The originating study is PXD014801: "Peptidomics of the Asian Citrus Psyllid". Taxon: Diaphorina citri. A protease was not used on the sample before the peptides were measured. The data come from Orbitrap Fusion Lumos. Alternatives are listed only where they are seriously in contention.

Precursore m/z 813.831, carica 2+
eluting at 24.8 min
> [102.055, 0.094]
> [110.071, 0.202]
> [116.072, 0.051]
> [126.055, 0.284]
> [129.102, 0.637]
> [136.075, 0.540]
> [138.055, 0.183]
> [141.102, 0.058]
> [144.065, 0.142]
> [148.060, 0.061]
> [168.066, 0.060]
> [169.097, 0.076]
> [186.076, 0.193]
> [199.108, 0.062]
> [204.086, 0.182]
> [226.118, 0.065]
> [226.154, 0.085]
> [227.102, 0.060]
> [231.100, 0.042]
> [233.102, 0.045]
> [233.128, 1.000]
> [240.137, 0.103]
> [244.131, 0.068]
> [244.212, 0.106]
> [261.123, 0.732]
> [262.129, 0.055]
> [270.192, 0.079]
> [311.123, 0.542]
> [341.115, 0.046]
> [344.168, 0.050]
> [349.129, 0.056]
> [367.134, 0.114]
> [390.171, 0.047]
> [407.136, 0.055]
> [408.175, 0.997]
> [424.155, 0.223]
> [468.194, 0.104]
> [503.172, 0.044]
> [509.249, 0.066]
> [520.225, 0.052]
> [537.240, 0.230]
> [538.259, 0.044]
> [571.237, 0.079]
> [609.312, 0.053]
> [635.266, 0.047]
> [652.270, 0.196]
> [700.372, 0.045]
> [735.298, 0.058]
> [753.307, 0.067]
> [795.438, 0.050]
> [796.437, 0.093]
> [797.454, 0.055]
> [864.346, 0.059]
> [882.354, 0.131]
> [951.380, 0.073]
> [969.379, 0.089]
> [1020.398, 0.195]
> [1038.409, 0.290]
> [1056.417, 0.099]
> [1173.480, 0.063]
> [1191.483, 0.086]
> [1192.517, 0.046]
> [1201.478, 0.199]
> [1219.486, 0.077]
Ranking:
1. DNHGIDTESSYPYE (secure)
Molecular formula: C69H95N17O29
Theoretical neutral mass: 1625.6482 Da
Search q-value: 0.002
Assigned peaks: 102.055 -> imm E, 110.071 -> imm H, 136.075 -> imm Y, 148.060 -> y1, 233.128 -> internal-YP-CO, 261.123 -> internal-YP, 311.123 -> y2, 367.134 -> b3, 408.175 -> y3, 424.155 -> b4, 537.240 -> b5, 571.237 -> y4, 652.270 -> b6, 735.298 -> b7-H2O, 753.307 -> b7, 864.346 -> b8-H2O, 882.354 -> b8, 951.380 -> b9-H2O, 969.379 -> b9, 1038.409 -> b10-H2O, 1056.417 -> b10, 1191.483 -> a11, 1201.478 -> b11-H2O, 1219.486 -> b11